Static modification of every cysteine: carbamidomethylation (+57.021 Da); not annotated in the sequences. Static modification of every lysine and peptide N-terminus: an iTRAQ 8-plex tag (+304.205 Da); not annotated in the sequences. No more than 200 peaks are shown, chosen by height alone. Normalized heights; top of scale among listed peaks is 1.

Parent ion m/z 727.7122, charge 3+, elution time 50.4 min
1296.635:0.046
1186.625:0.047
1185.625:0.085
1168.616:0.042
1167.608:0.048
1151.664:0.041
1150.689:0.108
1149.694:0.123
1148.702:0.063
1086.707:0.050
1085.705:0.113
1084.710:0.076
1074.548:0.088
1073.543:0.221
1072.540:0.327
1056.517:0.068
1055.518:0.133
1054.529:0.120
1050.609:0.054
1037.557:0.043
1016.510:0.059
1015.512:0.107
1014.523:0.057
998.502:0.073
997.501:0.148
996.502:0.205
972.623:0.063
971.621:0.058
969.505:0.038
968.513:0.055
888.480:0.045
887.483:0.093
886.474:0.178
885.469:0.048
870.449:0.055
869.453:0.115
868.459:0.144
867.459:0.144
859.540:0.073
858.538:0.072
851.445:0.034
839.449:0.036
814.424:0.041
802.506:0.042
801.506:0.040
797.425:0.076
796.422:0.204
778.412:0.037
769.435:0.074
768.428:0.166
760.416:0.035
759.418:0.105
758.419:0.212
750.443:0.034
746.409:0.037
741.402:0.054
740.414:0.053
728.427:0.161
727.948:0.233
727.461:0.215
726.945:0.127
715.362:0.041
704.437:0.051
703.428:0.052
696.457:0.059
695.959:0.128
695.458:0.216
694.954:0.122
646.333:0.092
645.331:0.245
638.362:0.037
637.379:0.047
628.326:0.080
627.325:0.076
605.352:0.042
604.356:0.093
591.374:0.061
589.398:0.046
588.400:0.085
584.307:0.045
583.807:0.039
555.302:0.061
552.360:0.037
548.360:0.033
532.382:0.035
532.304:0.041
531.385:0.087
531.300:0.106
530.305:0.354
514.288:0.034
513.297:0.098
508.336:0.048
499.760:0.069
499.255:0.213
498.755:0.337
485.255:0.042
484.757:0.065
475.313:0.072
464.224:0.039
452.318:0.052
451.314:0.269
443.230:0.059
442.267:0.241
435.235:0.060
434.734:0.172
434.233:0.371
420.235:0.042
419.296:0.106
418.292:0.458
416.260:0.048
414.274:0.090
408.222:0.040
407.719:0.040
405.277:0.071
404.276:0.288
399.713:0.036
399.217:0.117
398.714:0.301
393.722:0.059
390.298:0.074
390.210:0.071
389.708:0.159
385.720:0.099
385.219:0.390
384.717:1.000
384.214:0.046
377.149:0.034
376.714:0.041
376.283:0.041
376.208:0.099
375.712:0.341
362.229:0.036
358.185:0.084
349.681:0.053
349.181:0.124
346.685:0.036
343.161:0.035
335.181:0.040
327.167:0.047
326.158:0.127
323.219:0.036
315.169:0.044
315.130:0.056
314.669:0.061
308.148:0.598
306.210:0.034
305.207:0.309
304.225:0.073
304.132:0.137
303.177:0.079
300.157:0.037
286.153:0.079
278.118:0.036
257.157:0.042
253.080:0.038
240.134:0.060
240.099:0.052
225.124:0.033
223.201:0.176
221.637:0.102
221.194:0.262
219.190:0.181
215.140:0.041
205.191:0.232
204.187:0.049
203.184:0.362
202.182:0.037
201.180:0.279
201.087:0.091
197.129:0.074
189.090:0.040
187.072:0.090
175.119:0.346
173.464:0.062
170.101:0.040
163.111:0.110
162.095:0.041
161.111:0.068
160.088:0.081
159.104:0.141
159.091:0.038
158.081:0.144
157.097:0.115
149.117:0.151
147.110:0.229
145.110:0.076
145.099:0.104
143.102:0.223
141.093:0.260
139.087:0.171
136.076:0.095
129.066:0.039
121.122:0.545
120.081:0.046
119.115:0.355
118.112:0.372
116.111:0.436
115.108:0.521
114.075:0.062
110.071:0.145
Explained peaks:
121.12: reporter
115.11: reporter
116.11: reporter
118.11: reporter
434.23: b6^2
119.12: reporter
530.31: y4
175.12: y1
498.76: b7^2
1072.54: y9
398.71: b5^2
645.33: y5
442.27: b1
1073.54: y9 M+1
499.26: b7^2 M+1
758.42: y6
996.50: b7
796.42: b5
886.47: y7
434.73: b6^2 M+1
768.43: a5
389.71: b5-H2O^2
997.50: b7 M+1
110.07: imm(H)
867.46: b6
868.46: b6 M+1
1055.52: y9-NH3
349.18: b4^2
1054.53: y9-H2O
399.22: b5^2 M+1
1015.51: y8
759.42: y6 M+1
221.64: b1^2
887.48: y7 M+1
646.33: y5 M+1
414.27: a1
1074.55: y9 M+2
1185.63: y10
628.33: b3
303.18: y2
286.15: y2-NH3
627.33: y5-H2O
797.43: b5 M+1
769.44: a5 M+1
998.50: b7 M+2
390.21: b5-H2O^2 M+1
499.76: b7^2 M+2
1056.52: y9-NH3 M+1
314.67: b3^2
555.30: b8^2
240.13: S[-18.0106]VA internal
435.24: b6^2 M+2
1016.51: y8 M+1
315.13: GEQ internal
968.51: a7
349.68: b4^2 M+1
740.41: y6-H2O
416.26: y3
1167.61: y10-H2O
1186.63: y10 M+1
1296.64: y11-H2O
584.31: y10-H2O^2
888.48: y7 M+2
315.17: b3^2 M+1
257.16: b2^2
1168.62: y10-H2O M+1
583.81: b9^2
778.41: b5-H2O
300.16: VAE internal
760.42: y6 M+2
343.16: IDN internal
Potential peptides:
1. HADS[-18.0106]VAELGEQIDNLQR | 0.80
2. HAD[-18.0106]SVAELGEQIDNLQR | 0.05
3. something else | 0.15
Precursor neutral mass: 2180.115 Da

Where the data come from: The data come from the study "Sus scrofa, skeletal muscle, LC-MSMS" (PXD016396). The sample comes from Sus scrofa domesticus. Recorded for this sample: run type: fraction series; strain: Duroc x Landrace x Large White crossbred; material: longissimus dorsi skeletal muscle; multiplexed diets: control (1.31% lysine), lysine deficiency (0.83% lysine), lysine rescue, pooled reference; fraction: 10. The protease here was trypsin. Acquisition details: instrument Orbitrap Fusion, fragmentation HCD.